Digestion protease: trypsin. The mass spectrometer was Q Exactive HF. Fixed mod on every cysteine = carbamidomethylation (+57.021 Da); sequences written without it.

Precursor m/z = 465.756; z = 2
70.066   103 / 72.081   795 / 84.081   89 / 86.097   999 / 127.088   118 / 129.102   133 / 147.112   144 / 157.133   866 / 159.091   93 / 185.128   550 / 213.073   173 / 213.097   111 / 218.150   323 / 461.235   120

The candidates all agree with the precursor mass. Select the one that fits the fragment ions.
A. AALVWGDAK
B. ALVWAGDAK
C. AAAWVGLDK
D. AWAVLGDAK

ALVWAGDAK, candidate B.

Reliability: very high, 99%
Marked peaks: {"Imm-V": 72.081, "Imm-K-17": 84.081, "Imm-L/I": 86.097, "y1-18": 129.102, "y1": 147.112, "a2": 157.133, "Imm-W": 159.091, "b2": 185.128, "y2": 218.150, "y5": 461.235}